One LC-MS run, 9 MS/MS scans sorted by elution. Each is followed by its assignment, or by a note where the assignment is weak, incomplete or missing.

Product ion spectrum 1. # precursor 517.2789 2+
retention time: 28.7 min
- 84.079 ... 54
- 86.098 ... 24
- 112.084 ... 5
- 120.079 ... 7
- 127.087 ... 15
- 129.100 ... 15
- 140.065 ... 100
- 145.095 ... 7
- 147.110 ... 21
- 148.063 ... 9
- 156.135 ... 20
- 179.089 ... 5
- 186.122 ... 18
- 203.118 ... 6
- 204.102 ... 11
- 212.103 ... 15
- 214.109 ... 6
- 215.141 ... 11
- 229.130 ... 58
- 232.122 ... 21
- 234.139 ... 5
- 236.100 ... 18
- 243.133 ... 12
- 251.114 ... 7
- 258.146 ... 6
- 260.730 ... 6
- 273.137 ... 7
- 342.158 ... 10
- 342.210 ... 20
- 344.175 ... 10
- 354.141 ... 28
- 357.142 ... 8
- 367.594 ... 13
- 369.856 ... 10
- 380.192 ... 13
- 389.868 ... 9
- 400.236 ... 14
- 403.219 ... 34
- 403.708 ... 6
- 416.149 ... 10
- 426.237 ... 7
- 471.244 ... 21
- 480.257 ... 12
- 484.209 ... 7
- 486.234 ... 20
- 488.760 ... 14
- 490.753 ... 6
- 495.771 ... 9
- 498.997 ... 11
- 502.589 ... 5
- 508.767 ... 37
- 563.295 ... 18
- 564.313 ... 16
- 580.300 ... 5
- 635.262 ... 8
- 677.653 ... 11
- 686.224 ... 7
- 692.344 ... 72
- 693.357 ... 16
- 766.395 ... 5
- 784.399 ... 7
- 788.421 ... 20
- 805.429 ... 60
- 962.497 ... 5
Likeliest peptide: GK(carb)IESELSK (fairly confident)
Mods: carbamylation on K2
Explained intensity: 40%
Protein: 14-3-3 protein 4 (L484_008661, W9RXJ7)
Assignments:
- 84.079 ... 54 "immonium K-NH3"
- 86.098 ... 24 "immonium L/I"
- 112.084 ... 5 "none"
- 120.079 ... 7 "none"
- 127.087 ... 15 "none"
- 129.100 ... 15 "none"
- 140.065 ... 100 "none"
- 145.095 ... 7 "none"
- 147.110 ... 21 "none"
- 148.063 ... 9 "none"
- 156.135 ... 20 "none"
- 179.089 ... 5 "none"
- 186.122 ... 18 "none"
- 203.118 ... 6 "none"
- 204.102 ... 11 "none"
- 212.103 ... 15 "b2-NH3"
- 214.109 ... 6 "none"
- 215.141 ... 11 "none"
- 229.130 ... 58 "b2"
- 232.122 ... 21 "none"
- 234.139 ... 5 "none"
- 236.100 ... 18 "none"
- 243.133 ... 12 "none"
- 251.114 ... 7 "none"
- 258.146 ... 6 "none"
- 260.730 ... 6 "none"
- 273.137 ... 7 "none"
- 342.158 ... 10 "none"
- 342.210 ... 20 "b3"
- 344.175 ... 10 "b6 2+"
- 354.141 ... 28 "none"
- 357.142 ... 8 "none"
- 367.594 ... 13 "none"
- 369.856 ... 10 "none"
- 380.192 ... 13 "none"
- 389.868 ... 9 "none"
- 400.236 ... 14 "none"
- 403.219 ... 34 "y7 2+"
- 403.708 ... 6 "none"
- 416.149 ... 10 "none"
- 426.237 ... 7 "none"
- 471.244 ... 21 "none"
- 480.257 ... 12 "y8-NH3 2+"
- 484.209 ... 7 "none"
- 486.234 ... 20 "none"
- 488.760 ... 14 "y8 2+"
- 490.753 ... 6 "none"
- 495.771 ... 9 "none"
- 498.997 ... 11 "none"
- 502.589 ... 5 "none"
- 508.767 ... 37 "precursor-NH3 2+"
- 563.295 ... 18 "y5"
- 564.313 ... 16 "none"
- 580.300 ... 5 "none"
- 635.262 ... 8 "none"
- 677.653 ... 11 "none"
- 686.224 ... 7 "none"
- 692.344 ... 72 "y6"
- 693.357 ... 16 "none"
- 766.395 ... 5 "none"
- 784.399 ... 7 "none"
- 788.421 ... 20 "none"
- 805.429 ... 60 "y7"
- 962.497 ... 5 "none"

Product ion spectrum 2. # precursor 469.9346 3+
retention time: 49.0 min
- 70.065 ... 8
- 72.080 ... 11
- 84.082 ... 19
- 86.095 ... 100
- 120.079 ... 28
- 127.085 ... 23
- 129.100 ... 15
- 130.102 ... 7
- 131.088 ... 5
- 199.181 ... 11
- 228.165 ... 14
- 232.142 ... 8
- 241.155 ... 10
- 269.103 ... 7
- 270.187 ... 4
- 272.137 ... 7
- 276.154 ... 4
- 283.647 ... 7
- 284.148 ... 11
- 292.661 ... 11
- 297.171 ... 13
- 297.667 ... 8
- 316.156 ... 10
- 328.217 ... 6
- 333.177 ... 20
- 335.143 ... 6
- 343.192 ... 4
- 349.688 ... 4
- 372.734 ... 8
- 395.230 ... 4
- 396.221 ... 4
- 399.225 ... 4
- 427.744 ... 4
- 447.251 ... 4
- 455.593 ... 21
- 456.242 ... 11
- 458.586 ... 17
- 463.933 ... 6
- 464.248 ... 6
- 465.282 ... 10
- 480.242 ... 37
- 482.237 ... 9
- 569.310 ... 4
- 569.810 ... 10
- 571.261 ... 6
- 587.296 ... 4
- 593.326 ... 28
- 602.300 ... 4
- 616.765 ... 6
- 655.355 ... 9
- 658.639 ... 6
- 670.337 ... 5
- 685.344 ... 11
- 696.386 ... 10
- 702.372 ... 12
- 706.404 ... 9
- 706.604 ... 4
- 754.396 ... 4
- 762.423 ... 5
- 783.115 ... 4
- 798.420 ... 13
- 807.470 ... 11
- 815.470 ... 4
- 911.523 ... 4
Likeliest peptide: VKDSK(carb)TLLFGEK (leaning) / VK(carb)DSKTLLFGEK (doubtful)
Protein: Glyceraldehyde-3-phosphate dehydrogenase (L484_006727, W9RTC6)
Assignments under the best match:
- 70.065 ... 8 "none"
- 72.080 ... 11 "immonium V"
- 84.082 ... 19 "none"
- 86.095 ... 100 "immonium L/I"
- 120.079 ... 28 "immonium F"
- 127.085 ... 23 "none"
- 129.100 ... 15 "y1-H2O"
- 130.102 ... 7 "none"
- 131.088 ... 5 "none"
- 199.181 ... 11 "none"
- 228.165 ... 14 "none"
- 232.142 ... 8 "none"
- 241.155 ... 10 "none"
- 269.103 ... 7 "none"
- 270.187 ... 4 "none"
- 272.137 ... 7 "none"
- 276.154 ... 4 "y2"
- 283.647 ... 7 "none"
- 284.148 ... 11 "none"
- 292.661 ... 11 "b5-NH3 2+"
- 297.171 ... 13 "y5 2+"
- 297.667 ... 8 "none"
- 316.156 ... 10 "y3-NH3"
- 328.217 ... 6 "none"
- 333.177 ... 20 "y3"
- 335.143 ... 6 "none"
- 343.192 ... 4 "b3"
- 349.688 ... 4 "none"
- 372.734 ... 8 "none"
- 395.230 ... 4 "y7-H2O 2+"
- 396.221 ... 4 "none"
- 399.225 ... 4 "b7-H2O 2+"
- 427.744 ... 4 "none"
- 447.251 ... 4 "none"
- 455.593 ... 21 "none"
- 456.242 ... 11 "none"
- 458.586 ... 17 "none"
- 463.933 ... 6 "precursor-H2O 3+"
- 464.248 ... 6 "none"
- 465.282 ... 10 "none"
- 480.242 ... 37 "y4"
- 482.237 ... 9 "none"
- 569.310 ... 4 "none"
- 569.810 ... 10 "none"
- 571.261 ... 6 "none"
- 587.296 ... 4 "none"
- 593.326 ... 28 "y5"
- 602.300 ... 4 "none"
- 616.765 ... 6 "none"
- 655.355 ... 9 "none"
- 658.639 ... 6 "none"
- 670.337 ... 5 "none"
- 685.344 ... 11 "b6-NH3"
- 696.386 ... 10 "none"
- 702.372 ... 12 "b6"
- 706.404 ... 9 "y6"
- 706.604 ... 4 "none"
- 754.396 ... 4 "none"
- 762.423 ... 5 "none"
- 783.115 ... 4 "none"
- 798.420 ... 13 "b7-NH3"
- 807.470 ... 11 "y7"
- 815.470 ... 4 "b7"
- 911.523 ... 4 "b8-NH3"

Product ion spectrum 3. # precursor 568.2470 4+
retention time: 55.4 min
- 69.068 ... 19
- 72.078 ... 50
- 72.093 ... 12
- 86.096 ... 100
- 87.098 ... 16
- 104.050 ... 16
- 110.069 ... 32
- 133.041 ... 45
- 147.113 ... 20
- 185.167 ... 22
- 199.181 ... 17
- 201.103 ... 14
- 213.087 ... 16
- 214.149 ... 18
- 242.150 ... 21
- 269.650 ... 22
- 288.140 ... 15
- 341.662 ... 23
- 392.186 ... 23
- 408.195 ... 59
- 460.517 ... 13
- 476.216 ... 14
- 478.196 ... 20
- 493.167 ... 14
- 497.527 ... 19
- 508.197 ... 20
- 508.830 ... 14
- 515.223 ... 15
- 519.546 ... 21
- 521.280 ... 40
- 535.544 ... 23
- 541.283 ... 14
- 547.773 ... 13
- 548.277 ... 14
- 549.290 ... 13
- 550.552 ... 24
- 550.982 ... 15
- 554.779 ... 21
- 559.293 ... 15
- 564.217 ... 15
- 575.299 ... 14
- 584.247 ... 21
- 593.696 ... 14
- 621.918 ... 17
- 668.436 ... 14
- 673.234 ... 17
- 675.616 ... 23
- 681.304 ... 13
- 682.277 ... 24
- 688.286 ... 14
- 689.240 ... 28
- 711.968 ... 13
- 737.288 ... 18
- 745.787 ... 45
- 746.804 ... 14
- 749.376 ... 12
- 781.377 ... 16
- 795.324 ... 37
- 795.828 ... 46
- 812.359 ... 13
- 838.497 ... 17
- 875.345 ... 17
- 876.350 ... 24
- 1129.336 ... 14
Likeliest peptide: no confident match

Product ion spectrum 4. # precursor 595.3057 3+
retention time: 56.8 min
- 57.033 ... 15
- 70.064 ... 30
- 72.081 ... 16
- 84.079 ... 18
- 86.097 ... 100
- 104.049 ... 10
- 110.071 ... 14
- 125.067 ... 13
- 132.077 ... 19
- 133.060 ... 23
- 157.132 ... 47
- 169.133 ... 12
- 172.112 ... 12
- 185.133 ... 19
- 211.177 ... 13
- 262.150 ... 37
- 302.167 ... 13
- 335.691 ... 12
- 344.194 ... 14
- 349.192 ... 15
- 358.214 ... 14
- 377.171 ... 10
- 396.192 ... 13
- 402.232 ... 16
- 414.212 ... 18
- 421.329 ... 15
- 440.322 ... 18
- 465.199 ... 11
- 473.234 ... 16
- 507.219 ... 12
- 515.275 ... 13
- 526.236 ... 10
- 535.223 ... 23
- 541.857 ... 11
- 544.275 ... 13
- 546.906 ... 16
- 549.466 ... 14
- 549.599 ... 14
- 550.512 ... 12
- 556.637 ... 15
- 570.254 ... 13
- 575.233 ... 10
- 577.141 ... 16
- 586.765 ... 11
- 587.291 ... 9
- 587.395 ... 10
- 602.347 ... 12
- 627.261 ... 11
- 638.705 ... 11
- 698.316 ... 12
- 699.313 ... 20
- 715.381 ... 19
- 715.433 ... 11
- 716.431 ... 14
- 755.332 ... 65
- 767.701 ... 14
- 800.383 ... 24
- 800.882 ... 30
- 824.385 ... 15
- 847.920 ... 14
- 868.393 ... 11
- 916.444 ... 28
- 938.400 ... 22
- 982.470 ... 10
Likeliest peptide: not identified

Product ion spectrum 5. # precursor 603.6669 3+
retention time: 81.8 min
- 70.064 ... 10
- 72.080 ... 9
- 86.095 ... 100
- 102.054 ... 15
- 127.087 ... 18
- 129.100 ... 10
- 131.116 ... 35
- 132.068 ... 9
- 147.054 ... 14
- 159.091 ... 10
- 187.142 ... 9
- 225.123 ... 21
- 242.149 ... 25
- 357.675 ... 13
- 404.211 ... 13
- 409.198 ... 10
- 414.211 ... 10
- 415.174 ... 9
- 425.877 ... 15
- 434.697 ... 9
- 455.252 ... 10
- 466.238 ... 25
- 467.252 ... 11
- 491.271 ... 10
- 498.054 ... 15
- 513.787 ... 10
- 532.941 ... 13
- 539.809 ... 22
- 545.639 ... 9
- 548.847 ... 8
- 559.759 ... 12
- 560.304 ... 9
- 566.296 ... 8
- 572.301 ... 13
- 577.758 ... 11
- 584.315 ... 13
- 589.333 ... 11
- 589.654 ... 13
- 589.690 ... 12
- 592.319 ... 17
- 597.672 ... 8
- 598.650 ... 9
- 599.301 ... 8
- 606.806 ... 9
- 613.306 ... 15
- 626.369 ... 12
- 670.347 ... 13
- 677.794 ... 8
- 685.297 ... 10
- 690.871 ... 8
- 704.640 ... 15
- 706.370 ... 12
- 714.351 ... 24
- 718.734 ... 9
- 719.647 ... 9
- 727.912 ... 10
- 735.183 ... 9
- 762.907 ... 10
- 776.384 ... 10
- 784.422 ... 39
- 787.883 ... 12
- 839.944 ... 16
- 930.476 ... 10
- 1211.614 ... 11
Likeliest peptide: LQGK(carb)KPWTLTFSFGR (doubtful)
Assignments:
- 70.064 ... 10 "immonium P"
- 72.080 ... 9 "none"
- 86.095 ... 100 "immonium L/I"
- 102.054 ... 15 "none"
- 127.087 ... 18 "none"
- 129.100 ... 10 "none"
- 131.116 ... 35 "none"
- 132.068 ... 9 "none"
- 147.054 ... 14 "none"
- 159.091 ... 10 "immonium W"
- 187.142 ... 9 "none"
- 225.123 ... 21 "b2-NH3"
- 242.149 ... 25 "b2"
- 357.675 ... 13 "y6 2+"
- 404.211 ... 13 "none"
- 409.198 ... 10 "none"
- 414.211 ... 10 "none"
- 415.174 ... 9 "none"
- 425.877 ... 15 "none"
- 434.697 ... 9 "none"
- 455.252 ... 10 "none"
- 466.238 ... 25 "y4"
- 467.252 ... 11 "none"
- 491.271 ... 10 "none"
- 498.054 ... 15 "none"
- 513.787 ... 10 "none"
- 532.941 ... 13 "none"
- 539.809 ... 22 "b9-NH3 2+"
- 545.639 ... 9 "none"
- 548.847 ... 8 "none"
- 559.759 ... 12 "none"
- 560.304 ... 9 "none"
- 566.296 ... 8 "none"
- 572.301 ... 13 "none"
- 577.758 ... 11 "none"
- 584.315 ... 13 "none"
- 589.333 ... 11 "none"
- 589.654 ... 13 "none"
- 589.690 ... 12 "none"
- 592.319 ... 17 "none"
- 597.672 ... 8 "none"
- 598.650 ... 9 "none"
- 599.301 ... 8 "none"
- 606.806 ... 9 "none"
- 613.306 ... 15 "y5"
- 626.369 ... 12 "none"
- 670.347 ... 13 "none"
- 677.794 ... 8 "none"
- 685.297 ... 10 "none"
- 690.871 ... 8 "none"
- 704.640 ... 15 "none"
- 706.370 ... 12 "none"
- 714.351 ... 24 "y6"
- 718.734 ... 9 "none"
- 719.647 ... 9 "none"
- 727.912 ... 10 "none"
- 735.183 ... 9 "none"
- 762.907 ... 10 "none"
- 776.384 ... 10 "none"
- 784.422 ... 39 "y13 2+"
- 787.883 ... 12 "none"
- 839.944 ... 16 "y14-NH3 2+"
- 930.476 ... 10 "none"
- 1211.614 ... 11 "y10"

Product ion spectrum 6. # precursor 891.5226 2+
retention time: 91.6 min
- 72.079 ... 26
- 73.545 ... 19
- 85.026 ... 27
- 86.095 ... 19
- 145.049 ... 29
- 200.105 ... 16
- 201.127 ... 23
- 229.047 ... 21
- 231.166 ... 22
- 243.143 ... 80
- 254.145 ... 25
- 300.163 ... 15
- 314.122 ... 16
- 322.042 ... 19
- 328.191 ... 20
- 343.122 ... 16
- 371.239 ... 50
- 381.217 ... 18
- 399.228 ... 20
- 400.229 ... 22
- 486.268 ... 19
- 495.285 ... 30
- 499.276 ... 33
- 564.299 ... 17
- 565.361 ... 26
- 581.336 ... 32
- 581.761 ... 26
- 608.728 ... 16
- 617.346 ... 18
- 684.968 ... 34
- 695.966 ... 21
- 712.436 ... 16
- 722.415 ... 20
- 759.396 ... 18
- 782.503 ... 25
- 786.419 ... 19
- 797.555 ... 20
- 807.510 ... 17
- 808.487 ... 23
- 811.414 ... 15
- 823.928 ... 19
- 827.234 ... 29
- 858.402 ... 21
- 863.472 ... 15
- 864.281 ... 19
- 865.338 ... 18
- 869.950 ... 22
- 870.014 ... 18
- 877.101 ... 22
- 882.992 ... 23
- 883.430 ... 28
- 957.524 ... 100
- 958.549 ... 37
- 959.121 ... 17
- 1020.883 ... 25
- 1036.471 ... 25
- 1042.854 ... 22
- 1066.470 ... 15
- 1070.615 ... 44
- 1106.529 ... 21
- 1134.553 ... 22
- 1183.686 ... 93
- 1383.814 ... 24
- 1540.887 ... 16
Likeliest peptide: AK(carb)GVSILLPTDVVIADK (tentative)
Assignments:
- 72.079 ... 26 "immonium V"
- 73.545 ... 19 "none"
- 85.026 ... 27 "none"
- 86.095 ... 19 "immonium L/I"
- 145.049 ... 29 "none"
- 200.105 ... 16 "none"
- 201.127 ... 23 "none"
- 229.047 ... 21 "none"
- 231.166 ... 22 "none"
- 243.143 ... 80 "b2"
- 254.145 ... 25 "none"
- 300.163 ... 15 "b3"
- 314.122 ... 16 "none"
- 322.042 ... 19 "none"
- 328.191 ... 20 "none"
- 343.122 ... 16 "none"
- 371.239 ... 50 "a4"
- 381.217 ... 18 "b4-H2O"
- 399.228 ... 20 "b4"
- 400.229 ... 22 "none"
- 486.268 ... 19 "b5"
- 495.285 ... 30 "none"
- 499.276 ... 33 "none"
- 564.299 ... 17 "none"
- 565.361 ... 26 "none"
- 581.336 ... 32 "b6-H2O"
- 581.761 ... 26 "none"
- 608.728 ... 16 "none"
- 617.346 ... 18 "none"
- 684.968 ... 34 "none"
- 695.966 ... 21 "none"
- 712.436 ... 16 "b7"
- 722.415 ... 20 "none"
- 759.396 ... 18 "none"
- 782.503 ... 25 "none"
- 786.419 ... 19 "none"
- 797.555 ... 20 "none"
- 807.510 ... 17 "b8-H2O"
- 808.487 ... 23 "b8-NH3"
- 811.414 ... 15 "none"
- 823.928 ... 19 "none"
- 827.234 ... 29 "none"
- 858.402 ... 21 "none"
- 863.472 ... 15 "none"
- 864.281 ... 19 "none"
- 865.338 ... 18 "none"
- 869.950 ... 22 "none"
- 870.014 ... 18 "none"
- 877.101 ... 22 "none"
- 882.992 ... 23 "precursor-NH3 2+"
- 883.430 ... 28 "none"
- 957.524 ... 100 "y9"
- 958.549 ... 37 "none"
- 959.121 ... 17 "none"
- 1020.883 ... 25 "none"
- 1036.471 ... 25 "none"
- 1042.854 ... 22 "none"
- 1066.470 ... 15 "none"
- 1070.615 ... 44 "y10"
- 1106.529 ... 21 "none"
- 1134.553 ... 22 "none"
- 1183.686 ... 93 "y11"
- 1383.814 ... 24 "y13"
- 1540.887 ... 16 "none"

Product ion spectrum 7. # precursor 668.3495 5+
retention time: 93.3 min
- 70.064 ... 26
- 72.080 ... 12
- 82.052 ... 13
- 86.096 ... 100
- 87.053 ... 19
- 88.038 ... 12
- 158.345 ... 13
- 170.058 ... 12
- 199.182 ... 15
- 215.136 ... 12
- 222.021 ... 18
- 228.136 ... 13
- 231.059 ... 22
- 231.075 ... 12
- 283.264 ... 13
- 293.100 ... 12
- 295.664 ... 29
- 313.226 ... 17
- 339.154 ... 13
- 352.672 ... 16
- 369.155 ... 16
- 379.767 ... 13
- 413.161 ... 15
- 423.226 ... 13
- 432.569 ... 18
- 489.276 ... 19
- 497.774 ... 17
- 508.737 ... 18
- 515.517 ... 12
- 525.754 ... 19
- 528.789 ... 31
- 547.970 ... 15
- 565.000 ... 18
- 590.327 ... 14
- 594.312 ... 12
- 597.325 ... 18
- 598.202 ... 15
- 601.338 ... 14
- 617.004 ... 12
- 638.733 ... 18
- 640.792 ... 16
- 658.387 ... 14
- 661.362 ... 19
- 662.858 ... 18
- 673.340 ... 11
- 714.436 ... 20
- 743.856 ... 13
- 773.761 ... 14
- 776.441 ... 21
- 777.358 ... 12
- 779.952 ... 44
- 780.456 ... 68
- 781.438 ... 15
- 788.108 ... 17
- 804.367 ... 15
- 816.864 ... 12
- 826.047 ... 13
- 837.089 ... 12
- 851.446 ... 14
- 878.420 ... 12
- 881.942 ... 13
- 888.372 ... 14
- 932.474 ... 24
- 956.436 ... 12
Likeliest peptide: (fo)-IITHPNFNGNTLDNDIMLIKLSSPATLNSR (doubtful)
Assignments:
- 70.064 ... 26 "immonium P"
- 72.080 ... 12 "none"
- 82.052 ... 13 "none"
- 86.096 ... 100 "immonium L/I"
- 87.053 ... 19 "immonium N"
- 88.038 ... 12 "immonium D"
- 158.345 ... 13 "none"
- 170.058 ... 12 "none"
- 199.182 ... 15 "none"
- 215.136 ... 12 "none"
- 222.021 ... 18 "none"
- 228.136 ... 13 "none"
- 231.059 ... 22 "none"
- 231.075 ... 12 "none"
- 283.264 ... 13 "none"
- 293.100 ... 12 "none"
- 295.664 ... 29 "b5 2+"
- 313.226 ... 17 "none"
- 339.154 ... 13 "none"
- 352.672 ... 16 "none"
- 369.155 ... 16 "none"
- 379.767 ... 13 "none"
- 413.161 ... 15 "none"
- 423.226 ... 13 "y8 2+"
- 432.569 ... 18 "none"
- 489.276 ... 19 "y4"
- 497.774 ... 17 "none"
- 508.737 ... 18 "none"
- 515.517 ... 12 "none"
- 525.754 ... 19 "none"
- 528.789 ... 31 "none"
- 547.970 ... 15 "none"
- 565.000 ... 18 "none"
- 590.327 ... 14 "b5"
- 594.312 ... 12 "none"
- 597.325 ... 18 "none"
- 598.202 ... 15 "none"
- 601.338 ... 14 "none"
- 617.004 ... 12 "none"
- 638.733 ... 18 "none"
- 640.792 ... 16 "none"
- 658.387 ... 14 "none"
- 661.362 ... 19 "y6"
- 662.858 ... 18 "none"
- 673.340 ... 11 "none"
- 714.436 ... 20 "none"
- 743.856 ... 13 "none"
- 773.761 ... 14 "none"
- 776.441 ... 21 "none"
- 777.358 ... 12 "none"
- 779.952 ... 44 "none"
- 780.456 ... 68 "none"
- 781.438 ... 15 "none"
- 788.108 ... 17 "none"
- 804.367 ... 15 "none"
- 816.864 ... 12 "none"
- 826.047 ... 13 "none"
- 837.089 ... 12 "none"
- 851.446 ... 14 "b7"
- 878.420 ... 12 "none"
- 881.942 ... 13 "none"
- 888.372 ... 14 "none"
- 932.474 ... 24 "y9"
- 956.436 ... 12 "none"

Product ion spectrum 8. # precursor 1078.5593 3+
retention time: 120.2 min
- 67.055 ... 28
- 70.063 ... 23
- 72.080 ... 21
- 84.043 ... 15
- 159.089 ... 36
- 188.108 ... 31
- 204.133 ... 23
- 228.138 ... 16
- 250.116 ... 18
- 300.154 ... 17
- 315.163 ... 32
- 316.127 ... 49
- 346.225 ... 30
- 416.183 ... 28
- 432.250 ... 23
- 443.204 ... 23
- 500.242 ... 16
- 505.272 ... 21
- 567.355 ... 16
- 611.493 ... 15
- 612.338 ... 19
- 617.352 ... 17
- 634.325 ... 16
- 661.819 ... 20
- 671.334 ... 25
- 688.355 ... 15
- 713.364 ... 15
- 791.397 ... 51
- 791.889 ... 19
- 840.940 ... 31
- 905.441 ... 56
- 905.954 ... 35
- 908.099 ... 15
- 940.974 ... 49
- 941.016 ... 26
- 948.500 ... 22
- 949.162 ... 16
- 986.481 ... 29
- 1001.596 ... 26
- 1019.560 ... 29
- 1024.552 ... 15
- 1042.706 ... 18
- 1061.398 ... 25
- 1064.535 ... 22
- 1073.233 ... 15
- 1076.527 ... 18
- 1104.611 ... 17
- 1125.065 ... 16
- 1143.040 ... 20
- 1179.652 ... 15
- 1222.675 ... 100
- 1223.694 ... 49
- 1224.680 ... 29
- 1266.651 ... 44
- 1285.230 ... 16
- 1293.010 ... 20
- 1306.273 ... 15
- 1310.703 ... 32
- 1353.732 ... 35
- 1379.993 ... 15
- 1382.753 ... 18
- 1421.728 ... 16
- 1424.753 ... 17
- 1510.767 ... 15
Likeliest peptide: VDVDELKPVAAEWEVEAMPTFLFLKEGK(carb) (doubtful) / VDVDELKPVAAEWEVEAMPTFLFLK(carb)EGK (doubtful)
Assignments under the best match:
- 67.055 ... 28 "none"
- 70.063 ... 23 "immonium P"
- 72.080 ... 21 "immonium V"
- 84.043 ... 15 "immonium E-H2O"
- 159.089 ... 36 "immonium W"
- 188.108 ... 31 "none"
- 204.133 ... 23 "none"
- 228.138 ... 16 "none"
- 250.116 ... 18 "none"
- 300.154 ... 17 "internal VEA"
- 315.163 ... 32 "none"
- 316.127 ... 49 "none"
- 346.225 ... 30 "none"
- 416.183 ... 28 "none"
- 432.250 ... 23 "none"
- 443.204 ... 23 "none"
- 500.242 ... 16 "none"
- 505.272 ... 21 "none"
- 567.355 ... 16 "none"
- 611.493 ... 15 "none"
- 612.338 ... 19 "none"
- 617.352 ... 17 "y5"
- 634.325 ... 16 "none"
- 661.819 ... 20 "none"
- 671.334 ... 25 "b6"
- 688.355 ... 15 "none"
- 713.364 ... 15 "none"
- 791.397 ... 51 "b14 2+"
- 791.889 ... 19 "none"
- 840.940 ... 31 "b15 2+"
- 905.441 ... 56 "b16 2+"
- 905.954 ... 35 "none"
- 908.099 ... 15 "none"
- 940.974 ... 49 "b17 2+"
- 941.016 ... 26 "none"
- 948.500 ... 22 "none"
- 949.162 ... 16 "none"
- 986.481 ... 29 "none"
- 1001.596 ... 26 "none"
- 1019.560 ... 29 "none"
- 1024.552 ... 15 "none"
- 1042.706 ... 18 "none"
- 1061.398 ... 25 "none"
- 1064.535 ... 22 "none"
- 1073.233 ... 15 "none"
- 1076.527 ... 18 "none"
- 1104.611 ... 17 "none"
- 1125.065 ... 16 "none"
- 1143.040 ... 20 "none"
- 1179.652 ... 15 "none"
- 1222.675 ... 100 "y10"
- 1223.694 ... 49 "none"
- 1224.680 ... 29 "none"
- 1266.651 ... 44 "b12"
- 1285.230 ... 16 "none"
- 1293.010 ... 20 "none"
- 1306.273 ... 15 "none"
- 1310.703 ... 32 "none"
- 1353.732 ... 35 "y11"
- 1379.993 ... 15 "none"
- 1382.753 ... 18 "none"
- 1421.728 ... 16 "none"
- 1424.753 ... 17 "y12"
- 1510.767 ... 15 "none"

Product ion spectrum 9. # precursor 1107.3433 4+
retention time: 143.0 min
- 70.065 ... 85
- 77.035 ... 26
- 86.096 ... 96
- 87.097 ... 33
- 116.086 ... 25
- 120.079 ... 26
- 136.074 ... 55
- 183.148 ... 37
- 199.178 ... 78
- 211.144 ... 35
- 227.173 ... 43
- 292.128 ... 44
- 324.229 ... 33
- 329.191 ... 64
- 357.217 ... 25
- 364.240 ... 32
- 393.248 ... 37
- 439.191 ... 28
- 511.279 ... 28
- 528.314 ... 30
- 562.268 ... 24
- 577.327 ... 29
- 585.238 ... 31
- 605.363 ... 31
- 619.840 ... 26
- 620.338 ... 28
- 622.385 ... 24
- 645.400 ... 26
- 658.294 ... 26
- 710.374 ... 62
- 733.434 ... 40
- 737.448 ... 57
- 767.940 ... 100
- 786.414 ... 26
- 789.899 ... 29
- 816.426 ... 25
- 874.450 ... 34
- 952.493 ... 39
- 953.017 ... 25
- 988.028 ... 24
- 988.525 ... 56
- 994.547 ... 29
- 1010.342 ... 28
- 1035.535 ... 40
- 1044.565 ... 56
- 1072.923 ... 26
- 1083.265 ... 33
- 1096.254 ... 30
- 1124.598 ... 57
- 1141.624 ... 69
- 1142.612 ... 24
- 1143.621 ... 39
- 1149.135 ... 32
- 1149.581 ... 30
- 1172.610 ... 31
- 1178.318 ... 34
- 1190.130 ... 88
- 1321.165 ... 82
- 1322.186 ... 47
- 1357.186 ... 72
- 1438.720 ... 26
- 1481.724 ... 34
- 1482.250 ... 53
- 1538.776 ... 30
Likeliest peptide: LLEPIK(carb)EQFPIISYADFYQLAGVVAVEVTGGPEVPFHPGR (doubtful)
Assignments:
- 70.065 ... 85 "immonium P"
- 77.035 ... 26 "none"
- 86.096 ... 96 "immonium L/I"
- 87.097 ... 33 "none"
- 116.086 ... 25 "none"
- 120.079 ... 26 "immonium F"
- 136.074 ... 55 "immonium Y"
- 183.148 ... 37 "internal PI-CO"
- 199.178 ... 78 "a2"
- 211.144 ... 35 "internal PI"
- 227.173 ... 43 "b2"
- 292.128 ... 44 "internal YQ"
- 324.229 ... 33 "internal PII"
- 329.191 ... 64 "y3"
- 357.217 ... 25 "none"
- 364.240 ... 32 "none"
- 393.248 ... 37 "none"
- 439.191 ... 28 "none"
- 511.279 ... 28 "none"
- 528.314 ... 30 "none"
- 562.268 ... 24 "none"
- 577.327 ... 29 "none"
- 585.238 ... 31 "none"
- 605.363 ... 31 "none"
- 619.840 ... 26 "b10 2+"
- 620.338 ... 28 "b10 2+ 13C"
- 622.385 ... 24 "none"
- 645.400 ... 26 "none"
- 658.294 ... 26 "none"
- 710.374 ... 62 "y6"
- 733.434 ... 40 "none"
- 737.448 ... 57 "b6"
- 767.940 ... 100 "b13-NH3 2+"
- 786.414 ... 26 "internal PIK(carb)EQF"
- 789.899 ... 29 "none"
- 816.426 ... 25 "y16-NH3 2+"
- 874.450 ... 34 "y17 2+"
- 952.493 ... 39 "y19 2+"
- 953.017 ... 25 "none"
- 988.028 ... 24 "y20 2+"
- 988.525 ... 56 "y20 2+ 13C"
- 994.547 ... 29 "b8"
- 1010.342 ... 28 "none"
- 1035.535 ... 40 "y9"
- 1044.565 ... 56 "y21 2+"
- 1072.923 ... 26 "none"
- 1083.265 ... 33 "none"
- 1096.254 ... 30 "none"
- 1124.598 ... 57 "b9-NH3"
- 1141.624 ... 69 "b9"
- 1142.612 ... 24 "none"
- 1143.621 ... 39 "none"
- 1149.135 ... 32 "none"
- 1149.581 ... 30 "y11"
- 1172.610 ... 31 "none"
- 1178.318 ... 34 "none"
- 1190.130 ... 88 "y23 2+"
- 1321.165 ... 82 "y25 2+"
- 1322.186 ... 47 "none"
- 1357.186 ... 72 "none"
- 1438.720 ... 26 "none"
- 1481.724 ... 34 "y28 2+"
- 1482.250 ... 53 "none"
- 1538.776 ... 30 "none"

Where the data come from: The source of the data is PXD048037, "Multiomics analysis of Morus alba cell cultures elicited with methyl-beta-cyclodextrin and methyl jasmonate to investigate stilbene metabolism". The material is from Morus alba. Experimental condition: material: suspension culture cells; extract: total protein, phenol extraction, tryptic digest. The proteins underwent trypsin digestion. Instrument: 6550 iFunnel Q-TOF LC/MS (fragmentation by CID).